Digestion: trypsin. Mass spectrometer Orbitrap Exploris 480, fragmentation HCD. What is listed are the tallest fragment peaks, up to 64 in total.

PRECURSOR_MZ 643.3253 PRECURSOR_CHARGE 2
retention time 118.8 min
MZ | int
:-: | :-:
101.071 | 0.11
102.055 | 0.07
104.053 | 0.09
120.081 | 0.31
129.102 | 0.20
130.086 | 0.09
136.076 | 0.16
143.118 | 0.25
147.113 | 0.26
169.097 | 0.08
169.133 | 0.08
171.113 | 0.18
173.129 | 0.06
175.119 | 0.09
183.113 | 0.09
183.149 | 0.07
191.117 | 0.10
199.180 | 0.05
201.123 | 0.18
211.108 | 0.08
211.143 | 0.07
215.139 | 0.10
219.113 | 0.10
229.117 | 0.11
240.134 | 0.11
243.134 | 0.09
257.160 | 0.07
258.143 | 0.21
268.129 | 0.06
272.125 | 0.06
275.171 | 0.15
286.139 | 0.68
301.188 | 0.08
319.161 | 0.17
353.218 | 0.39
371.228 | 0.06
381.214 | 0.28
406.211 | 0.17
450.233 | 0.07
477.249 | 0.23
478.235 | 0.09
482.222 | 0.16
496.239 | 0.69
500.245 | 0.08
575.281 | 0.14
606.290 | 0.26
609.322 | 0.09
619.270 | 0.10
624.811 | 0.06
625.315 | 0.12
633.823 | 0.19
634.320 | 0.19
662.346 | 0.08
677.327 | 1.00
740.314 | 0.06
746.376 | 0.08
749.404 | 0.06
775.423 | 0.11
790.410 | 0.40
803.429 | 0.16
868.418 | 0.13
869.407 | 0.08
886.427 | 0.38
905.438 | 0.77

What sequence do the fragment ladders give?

The precursor is at m/z 643.3253, its charge is 2+, and its neutral mass is 1284.636 Da.

The y ions, taken from the C-terminus, build up from water plus a proton (19.018):
y1 147.113: +128.095 = K
y2 275.171: +128.058 = Q
y3 406.211: +131.040 = M
y4 477.249: +71.038 = A
y5 606.290: +129.041 = E
y6 677.327: +71.037 = A
y7 790.410: +113.083 = L/I
y8 905.438: +115.028 = D
From the last y ion to the intact peptide (MH+): 380.21 = a gap of unknown composition

b ladder from the N-terminus, baseline proton = 1.007:
b ion 211.108: +210.101 = a gap of unknown composition
b ion 268.129: +57.021 = G
b ion 381.214: +113.085 = L/I
b ion 496.239: +115.025 = D
b ion 609.322: +113.083 = L/I

Together the steps give [210.101]GLDLAEAMQK, with each open stretch written as its mass. L = Leu or Ile.

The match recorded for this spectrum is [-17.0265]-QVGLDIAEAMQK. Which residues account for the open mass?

The gap of 210.101 is [-17.0265]-QV, calculated 210.100.
The peptide's calculated mass is 1284.638 Da.

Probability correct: 0.99
Identified fragments: 147.113 [y1], 275.171 [y2], 406.211 [y3], 477.249 [y4], 606.290 [y5], 677.327 [y6], 790.410 [y7], 905.438 [y8], 211.108 [b2], 268.129 [b3], 381.214 [b4], 496.239 [b5], 609.322 [b6], 129.102 [y1-18], 130.086 [y1-17], 257.160 [y2-18], 258.143 [y2-17], 662.346 [b7-18], 183.113 [a2], 240.134 [a3], 353.218 [a4], 634.320 [prec-18(2+)], 143.118 [internal GL-28], 171.113 [internal GL], 201.123 [internal LD-28], 229.117 [internal LD], 272.125 [internal AEA], 286.139 [internal GLD], 101.071 [imm(Q)], 102.055 [imm(E)], 104.053 [imm(M)]